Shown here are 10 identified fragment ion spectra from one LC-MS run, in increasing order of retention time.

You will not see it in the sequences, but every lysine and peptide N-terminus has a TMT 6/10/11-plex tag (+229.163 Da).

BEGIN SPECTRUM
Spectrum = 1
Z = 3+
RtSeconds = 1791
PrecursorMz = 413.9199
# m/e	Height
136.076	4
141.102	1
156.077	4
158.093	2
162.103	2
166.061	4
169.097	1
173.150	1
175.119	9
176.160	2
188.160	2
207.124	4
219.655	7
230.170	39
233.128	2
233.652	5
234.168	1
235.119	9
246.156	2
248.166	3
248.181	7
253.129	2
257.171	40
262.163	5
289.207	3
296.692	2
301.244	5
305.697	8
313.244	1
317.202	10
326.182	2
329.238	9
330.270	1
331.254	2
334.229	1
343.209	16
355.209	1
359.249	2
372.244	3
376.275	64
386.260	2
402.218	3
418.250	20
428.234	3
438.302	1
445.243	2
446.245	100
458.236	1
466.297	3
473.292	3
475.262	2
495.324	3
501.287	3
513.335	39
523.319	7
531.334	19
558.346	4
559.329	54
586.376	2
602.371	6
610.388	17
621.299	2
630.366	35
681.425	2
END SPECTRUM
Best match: SEIAPHK
Match confidence: 99%
Modifications: only the fixed ones
Molecular formula: C50[13C]8H96N12[15N]2O15
Matched intensity: 77%
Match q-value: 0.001
Measured neutral mass: 1238.738 Da
Annotation: internal AP-28 = 141.102; internal AP = 169.097; internal PH-28 = 207.124; cleaved tag = 230.170; internal PH = 235.119; y2^2+ = 257.171; a1 = 289.207; y3^2+ = 305.697; b1 = 317.202; y1-17 = 359.249; y1 = 376.275; a2 = 418.250; b2-18 = 428.234; b2 = 446.245; y2-18 = 495.324; y2 = 513.335; a3 = 531.334; b3 = 559.329; a4 = 602.371; y3 = 610.388; b4 = 630.366; y4 = 681.425

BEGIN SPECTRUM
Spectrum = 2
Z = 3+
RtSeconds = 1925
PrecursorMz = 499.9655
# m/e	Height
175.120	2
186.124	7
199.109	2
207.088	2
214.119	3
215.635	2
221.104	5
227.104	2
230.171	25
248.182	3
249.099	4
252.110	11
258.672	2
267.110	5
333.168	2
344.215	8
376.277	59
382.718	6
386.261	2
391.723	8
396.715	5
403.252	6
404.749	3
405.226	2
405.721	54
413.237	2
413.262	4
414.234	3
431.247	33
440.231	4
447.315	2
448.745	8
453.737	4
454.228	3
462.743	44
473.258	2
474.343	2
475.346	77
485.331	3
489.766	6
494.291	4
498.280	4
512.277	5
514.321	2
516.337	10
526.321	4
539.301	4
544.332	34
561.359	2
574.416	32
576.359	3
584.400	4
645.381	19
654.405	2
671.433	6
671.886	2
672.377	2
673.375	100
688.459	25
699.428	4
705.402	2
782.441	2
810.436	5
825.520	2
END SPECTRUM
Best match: NSLEHNVVK
Match confidence: 99%
Modifications: only the fixed ones
Molecular formula: C60[13C]8H114N16[15N]2O19
Matched intensity: 86%
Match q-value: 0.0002
Measured neutral mass: 1496.875 Da
Annotation: internal NV-28 = 186.124; internal NV = 214.119; cleaved tag = 230.171; internal EH-18 = 249.099; internal HN = 252.110; internal EH = 267.110; b1 = 344.215; y1 = 376.277; b5-18^2+ = 396.715; a2 = 403.252; y5-17^2+ = 404.749; b5^2+ = 405.721; b2-18 = 413.237; y5^2+ = 413.262; b2 = 431.247; b6-18^2+ = 453.737; b6-17^2+ = 454.228; b6^2+ = 462.743; y2 = 475.346; precursor-17^3+ = 494.291; b7^2+ = 512.277; a3 = 516.337; b3-18 = 526.321; b3 = 544.332; y3 = 574.416; a4 = 645.381; y4-17 = 671.433; b4 = 673.375; y4 = 688.459; a5 = 782.441; b5 = 810.436; y5 = 825.520

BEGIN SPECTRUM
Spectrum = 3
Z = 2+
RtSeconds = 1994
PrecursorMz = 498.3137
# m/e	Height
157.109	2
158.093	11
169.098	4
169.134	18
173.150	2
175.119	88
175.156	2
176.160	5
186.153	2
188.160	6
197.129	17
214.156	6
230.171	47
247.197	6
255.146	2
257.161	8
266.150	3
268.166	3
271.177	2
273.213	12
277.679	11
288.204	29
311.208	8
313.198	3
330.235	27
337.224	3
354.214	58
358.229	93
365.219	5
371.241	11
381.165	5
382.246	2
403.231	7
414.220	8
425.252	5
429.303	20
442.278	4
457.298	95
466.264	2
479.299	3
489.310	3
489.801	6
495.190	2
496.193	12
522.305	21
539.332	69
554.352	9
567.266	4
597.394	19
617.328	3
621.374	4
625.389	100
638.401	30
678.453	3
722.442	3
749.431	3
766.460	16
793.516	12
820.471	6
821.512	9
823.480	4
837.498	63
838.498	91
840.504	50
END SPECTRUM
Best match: QVPAPVR
Match confidence: 99%
Modifications: only the fixed ones
Molecular formula: C42[13C]4H79N12[15N]O11
Matched intensity: 68%
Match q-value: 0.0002
Protein: aldehyde dehydrogenase (NAD(+)) (Aldh7A1, Q8SXQ1)
Taxon: Drosophila melanogaster
Measured neutral mass: 994.613 Da
Annotation: y1-18 = 157.109; y1-17 = 158.093; internal PA = 169.098; internal VP-28 = 169.134; y1 = 175.119; internal VP = 197.129; cleaved tag = 230.171; y2-17 = 257.161; internal PAP = 266.150; internal VPA = 268.166; a1 = 330.235; y3-17 = 354.214; b1 = 358.229; internal VPAP = 365.219; y3 = 371.241; y4-17 = 425.252; a2 = 429.303; y4 = 442.278; b2 = 457.298; precursor-18^2+ = 489.310; precursor-17^2+ = 489.801; y5-17 = 522.305; y5 = 539.332; b3 = 554.352; a4 = 597.394; y6-17 = 621.374; b4 = 625.389; y6 = 638.401; b5 = 722.442; a6 = 793.516; b6 = 821.512

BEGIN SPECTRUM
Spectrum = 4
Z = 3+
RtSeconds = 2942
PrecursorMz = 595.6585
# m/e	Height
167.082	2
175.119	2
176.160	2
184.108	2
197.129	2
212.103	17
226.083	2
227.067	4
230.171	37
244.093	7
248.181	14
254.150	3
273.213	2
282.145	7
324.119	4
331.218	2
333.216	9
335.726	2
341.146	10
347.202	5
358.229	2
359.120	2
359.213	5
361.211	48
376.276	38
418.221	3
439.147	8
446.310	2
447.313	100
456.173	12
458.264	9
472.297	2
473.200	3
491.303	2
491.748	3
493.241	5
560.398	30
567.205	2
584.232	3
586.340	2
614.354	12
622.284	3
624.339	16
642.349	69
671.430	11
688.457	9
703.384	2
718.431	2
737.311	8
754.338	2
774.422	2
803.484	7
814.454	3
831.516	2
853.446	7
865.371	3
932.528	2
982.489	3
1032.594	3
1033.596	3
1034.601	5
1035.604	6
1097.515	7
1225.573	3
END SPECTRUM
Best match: MPPSPNEDQIAK
Match confidence: 99%
Modifications: only the fixed ones
Molecular formula: C72[13C]8H131N17[15N]2O24S
Matched intensity: 81%
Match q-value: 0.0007
Protein: GEO08987p1 (Dmel\CG5323, Q7JVK8)
Taxon: Drosophila melanogaster
Measured neutral mass: 1783.954 Da
Annotation: internal PN-28 = 184.108; internal PN = 212.103; internal NE-18 = 226.083; cleaved tag = 230.171; internal NE = 244.093; internal PPS = 282.145; a1 = 333.216; internal PNE = 341.146; internal NED = 359.120; b1 = 361.211; y1 = 376.276; y2 = 447.313; internal PNED = 456.173; b2 = 458.264; internal PPSPN = 493.241; y3 = 560.398; internal PNEDQ = 584.232; a4 = 614.354; internal PPSPNE = 622.284; b4-18 = 624.339; b4 = 642.349; y4-17 = 671.430; y4 = 688.457; y5 = 803.484; b6 = 853.446; y6 = 932.528; b7 = 982.489; b8 = 1097.515; b9 = 1225.573

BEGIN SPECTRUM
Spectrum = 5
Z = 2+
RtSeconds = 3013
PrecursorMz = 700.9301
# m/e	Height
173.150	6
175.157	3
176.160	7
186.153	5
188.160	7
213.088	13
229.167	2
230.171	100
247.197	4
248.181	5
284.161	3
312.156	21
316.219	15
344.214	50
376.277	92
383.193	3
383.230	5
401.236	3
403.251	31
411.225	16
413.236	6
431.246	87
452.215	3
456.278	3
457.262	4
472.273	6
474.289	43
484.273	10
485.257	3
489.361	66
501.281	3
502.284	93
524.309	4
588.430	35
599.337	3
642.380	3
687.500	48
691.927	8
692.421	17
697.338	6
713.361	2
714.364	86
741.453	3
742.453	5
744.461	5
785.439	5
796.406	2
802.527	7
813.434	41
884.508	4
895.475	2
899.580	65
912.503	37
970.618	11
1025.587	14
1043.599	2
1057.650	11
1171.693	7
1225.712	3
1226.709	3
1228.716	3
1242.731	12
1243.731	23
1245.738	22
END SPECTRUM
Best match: NSAPDVVIK
Match confidence: 99%
Modifications: only the fixed ones
Molecular formula: C57[13C]8H111N13[15N]2O18
Matched intensity: 87%
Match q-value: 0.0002
Protein: Terribly reduced optic lobes, isoform BD (trol, A0ACD4DAU3)
Taxon: Drosophila melanogaster
Measured neutral mass: 1399.846 Da
Annotation: internal PD = 213.088; cleaved tag = 230.171; internal PDV = 312.156; a1 = 316.219; b1 = 344.214; y1 = 376.277; internal APDV = 383.193; a2 = 403.251; internal PDVV = 411.225; b2-18 = 413.236; b2 = 431.246; a3 = 474.289; b3-18 = 484.273; b3-17 = 485.257; y2 = 489.361; b3 = 502.284; internal PDVVI = 524.309; y3 = 588.430; b4 = 599.337; y4 = 687.500; precursor-18^2+ = 691.927; precursor-17^2+ = 692.421; b5-17 = 697.338; b5 = 714.364; a6 = 785.439; b6-17 = 796.406; y5 = 802.527; b6 = 813.434; a7 = 884.508; b7-17 = 895.475; y6 = 899.580; b7 = 912.503; y7 = 970.618; b8 = 1025.587; y8 = 1057.650

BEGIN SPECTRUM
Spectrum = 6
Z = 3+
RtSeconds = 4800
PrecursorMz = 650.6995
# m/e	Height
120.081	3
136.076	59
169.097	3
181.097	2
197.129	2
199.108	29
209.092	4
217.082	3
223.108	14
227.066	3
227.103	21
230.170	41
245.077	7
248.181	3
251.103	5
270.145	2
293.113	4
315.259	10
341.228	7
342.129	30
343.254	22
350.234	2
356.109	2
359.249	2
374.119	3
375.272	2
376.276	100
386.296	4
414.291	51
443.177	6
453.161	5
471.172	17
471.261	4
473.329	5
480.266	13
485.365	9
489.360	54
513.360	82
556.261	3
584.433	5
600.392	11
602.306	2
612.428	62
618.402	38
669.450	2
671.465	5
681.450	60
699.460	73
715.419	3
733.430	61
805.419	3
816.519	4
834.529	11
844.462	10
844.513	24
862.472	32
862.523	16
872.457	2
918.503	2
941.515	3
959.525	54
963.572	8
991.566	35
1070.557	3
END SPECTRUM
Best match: IAVVSYEPEDEIK
Match confidence: 99%
Modifications: only the fixed ones
Molecular formula: C83[13C]8H146N16[15N]2O28
Matched intensity: 95%
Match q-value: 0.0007
Protein: Glutathione S-transferase S1 (GstS1, P41043)
Taxon: Drosophila melanogaster
Measured neutral mass: 1949.077 Da
Annotation: imm(Y) = 136.076; internal EP-28 = 199.108; internal EP-18 = 209.092; internal ED-28 = 217.082; internal SY-28 = 223.108; internal ED-18 = 227.066; internal EP = 227.103; cleaved tag = 230.170; internal ED = 245.077; internal SY = 251.103; internal YE = 293.113; a1 = 315.259; internal PED = 342.129; b1 = 343.254; internal EDE-18 = 356.109; y1-17 = 359.249; internal EDE = 374.119; y1 = 376.276; a2 = 386.296; b2 = 414.291; internal EPED = 471.172; y6-18^2+ = 471.261; y6^2+ = 480.266; a3 = 485.365; y2 = 489.360; b3 = 513.360; a4 = 584.433; y3-18 = 600.392; b4 = 612.428; y3 = 618.402; a5 = 671.465; b5-18 = 681.450; b5 = 699.460; y4-18 = 715.419; y4 = 733.430; a6 = 834.529; y5-18 = 844.462; b6-18 = 844.513; y5 = 862.472; b6 = 862.523; y6-18 = 941.515; y6 = 959.525; a7 = 963.572; b7 = 991.566; y7-18 = 1070.557

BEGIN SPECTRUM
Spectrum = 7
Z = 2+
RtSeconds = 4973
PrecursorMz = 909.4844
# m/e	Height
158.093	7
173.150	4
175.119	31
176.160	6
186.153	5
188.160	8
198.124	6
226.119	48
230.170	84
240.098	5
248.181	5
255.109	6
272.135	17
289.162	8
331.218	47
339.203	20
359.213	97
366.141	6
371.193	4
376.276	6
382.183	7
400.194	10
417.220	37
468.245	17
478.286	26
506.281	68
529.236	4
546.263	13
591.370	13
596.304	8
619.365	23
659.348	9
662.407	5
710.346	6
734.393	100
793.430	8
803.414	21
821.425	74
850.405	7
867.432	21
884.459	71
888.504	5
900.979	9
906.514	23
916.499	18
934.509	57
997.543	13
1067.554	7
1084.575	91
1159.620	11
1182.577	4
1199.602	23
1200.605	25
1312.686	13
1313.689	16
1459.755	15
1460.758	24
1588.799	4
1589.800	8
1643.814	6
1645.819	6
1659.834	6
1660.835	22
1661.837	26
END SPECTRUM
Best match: EFIDSLPQIEQNR
Match confidence: 99%
Modifications: only the fixed ones
Molecular formula: C77[13C]4H129N20[15N]O26
Matched intensity: 89%
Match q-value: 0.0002
Measured neutral mass: 1816.954 Da
Annotation: y1-17 = 158.093; y1 = 175.119; internal PQ-28 = 198.124; internal PQ = 226.119; cleaved tag = 230.170; y2-17 = 272.135; y2 = 289.162; a1 = 331.218; internal LPQ = 339.203; b1 = 359.213; internal QIE = 371.193; y3-17 = 400.194; y3 = 417.220; internal PQIE = 468.245; a2 = 478.286; b2 = 506.281; y4-17 = 529.236; y4 = 546.263; a3 = 591.370; internal PQIEQ = 596.304; b3 = 619.365; y5 = 659.348; internal PQIEQN = 710.346; b4 = 734.393; a5 = 793.430; b5-18 = 803.414; b5 = 821.425; y7-17 = 867.432; y7 = 884.459; precursor-17^2+ = 900.979; a6 = 906.514; b6-18 = 916.499; b6 = 934.509; y8 = 997.543; y9-17 = 1067.554; y9 = 1084.575; b8 = 1159.620; y10-17 = 1182.577; y10 = 1199.602; y10 isotope = 1200.605; y11 = 1312.686; y11 isotope = 1313.689; y12 = 1459.755; y12 isotope = 1460.758

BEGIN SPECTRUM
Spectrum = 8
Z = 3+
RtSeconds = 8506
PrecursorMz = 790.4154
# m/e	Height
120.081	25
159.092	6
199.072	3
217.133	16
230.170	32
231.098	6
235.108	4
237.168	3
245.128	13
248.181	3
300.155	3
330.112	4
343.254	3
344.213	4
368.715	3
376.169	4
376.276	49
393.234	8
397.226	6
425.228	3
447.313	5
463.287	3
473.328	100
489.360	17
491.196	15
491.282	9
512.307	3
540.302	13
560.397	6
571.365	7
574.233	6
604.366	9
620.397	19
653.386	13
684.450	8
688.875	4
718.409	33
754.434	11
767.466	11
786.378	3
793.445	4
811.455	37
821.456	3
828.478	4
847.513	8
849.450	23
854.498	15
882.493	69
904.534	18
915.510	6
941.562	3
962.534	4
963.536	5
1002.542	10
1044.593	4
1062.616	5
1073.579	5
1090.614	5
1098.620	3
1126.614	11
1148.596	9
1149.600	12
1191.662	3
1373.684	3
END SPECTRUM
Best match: YFLTGAPFMDTEFFPK
Match confidence: 99%
Modifications: only the fixed ones
Molecular formula: C110[13C]8H167N19[15N]2O28S
Matched intensity: 63%
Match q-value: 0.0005
Protein: RE15719p (Gli, Q7YU32)
Taxon: Drosophila melanogaster
Measured neutral mass: 2368.224 Da
Annotation: imm(F) = 120.081; internal PF-28 = 217.133; cleaved tag = 230.170; internal TE = 231.098; y2^2+ = 237.168; internal PF = 245.128; internal PFM = 376.169; y1 = 376.276; b1 = 393.234; y2 = 473.328; internal PFMD = 491.196; a2 = 512.307; b2 = 540.302; y3 = 620.397; b3 = 653.386; b4 = 754.434; y4 = 767.466; b5-18 = 793.445; b5 = 811.455; a6 = 854.498; b6 = 882.493; a8 = 1098.620; b8 = 1126.614

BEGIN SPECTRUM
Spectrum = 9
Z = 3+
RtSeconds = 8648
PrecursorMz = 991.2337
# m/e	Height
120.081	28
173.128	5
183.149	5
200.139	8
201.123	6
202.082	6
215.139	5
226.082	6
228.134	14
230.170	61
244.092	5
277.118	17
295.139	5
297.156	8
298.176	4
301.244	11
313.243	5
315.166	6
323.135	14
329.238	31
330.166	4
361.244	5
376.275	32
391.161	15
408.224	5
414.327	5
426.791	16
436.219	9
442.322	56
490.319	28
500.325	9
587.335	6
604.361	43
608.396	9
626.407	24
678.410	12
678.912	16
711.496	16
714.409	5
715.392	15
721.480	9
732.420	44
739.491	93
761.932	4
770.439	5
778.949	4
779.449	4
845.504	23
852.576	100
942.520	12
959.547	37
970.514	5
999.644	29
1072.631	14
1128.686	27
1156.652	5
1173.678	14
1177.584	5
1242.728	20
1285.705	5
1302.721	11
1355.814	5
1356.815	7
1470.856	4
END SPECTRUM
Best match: VLPSLLFENLNSLETLNLQNNK
Match confidence: 99%
Modifications: only the fixed ones
Molecular formula: C128[13C]8H225N31[15N]2O40
Matched intensity: 87%
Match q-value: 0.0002
Measured neutral mass: 2970.679 Da
Annotation: imm(F) = 120.081; internal SL-28 = 173.128; internal NL-28 = 200.139; internal SL = 201.123; internal NS = 202.082; internal TL = 215.139; internal EN-18 = 226.082; internal NL = 228.134; cleaved tag = 230.170; internal EN = 244.092; internal FE = 277.118; internal LNS-18 = 297.156; internal LPS = 298.176; a1 = 301.244; internal LNS = 315.166; b1 = 329.238; internal SLE = 330.166; y1 = 376.275; internal FEN = 391.161; a2 = 414.327; b2 = 442.322; y2 = 490.319; y3 = 604.361; b4-18 = 608.396; b4 = 626.407; a5 = 711.496; y4-18 = 714.409; y4-17 = 715.392; b5-18 = 721.480; y4 = 732.420; b5 = 739.491; y5 = 845.504; b6 = 852.576; y6-17 = 942.520; y6 = 959.547; b7 = 999.644; y7 = 1072.631; b8 = 1128.686; y8-17 = 1156.652; y8 = 1173.678; b9 = 1242.728; y9-17 = 1285.705; y9 = 1302.721; b10 = 1355.814; b10 isotope = 1356.815

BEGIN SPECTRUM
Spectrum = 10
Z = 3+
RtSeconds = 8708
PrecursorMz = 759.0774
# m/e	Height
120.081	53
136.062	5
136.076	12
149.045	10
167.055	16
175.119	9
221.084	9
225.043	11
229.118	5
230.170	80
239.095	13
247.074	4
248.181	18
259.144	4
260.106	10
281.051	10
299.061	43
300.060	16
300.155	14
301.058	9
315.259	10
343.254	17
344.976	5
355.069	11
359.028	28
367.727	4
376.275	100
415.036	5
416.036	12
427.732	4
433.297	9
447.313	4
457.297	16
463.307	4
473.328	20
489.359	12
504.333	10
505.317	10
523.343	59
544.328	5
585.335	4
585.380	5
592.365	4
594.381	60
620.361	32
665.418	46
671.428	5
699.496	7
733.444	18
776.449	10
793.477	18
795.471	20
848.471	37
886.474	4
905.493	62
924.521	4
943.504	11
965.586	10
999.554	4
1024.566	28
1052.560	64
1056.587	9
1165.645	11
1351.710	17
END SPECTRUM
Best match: LNYLDGFLADMQAAFK
Match confidence: 99%
Modifications: only the fixed ones
Molecular formula: C100[13C]8H165N21[15N]2O28S
Matched intensity: 67%
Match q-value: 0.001
Protein: Signal recognition particle receptor subunit alpha homolog (SrpRalpha, Q9U5L1)
Taxon: Drosophila melanogaster
Measured neutral mass: 2274.210 Da
Annotation: imm(F) = 120.081; imm(Y) = 136.076; internal LD = 229.118; cleaved tag = 230.170; internal DM = 247.074; internal MQ = 260.106; internal LAD = 300.155; a1 = 315.259; b1 = 343.254; y1 = 376.275; b2 = 457.297; y2 = 523.343; a3 = 592.365; y3 = 594.381; b3 = 620.361; y4 = 665.418; b4 = 733.444; y5-17 = 776.449; y5 = 793.477; b5 = 848.471; b6 = 905.493; y6 = 924.521; a7 = 1024.566; b7 = 1052.560; b8 = 1165.645; b10 = 1351.710

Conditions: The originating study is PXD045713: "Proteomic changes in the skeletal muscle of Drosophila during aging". This sample is of Drosophila melanogaster origin. Sample details: run type: fraction series; strain: w1118; material: thorax (skeletal muscle), male; mixed conditions: age 1 week and 8 weeks; fraction: 15. The enzyme used for digestion was trypsin. Fragmentation by HCD; spectra measured on Orbitrap Fusion.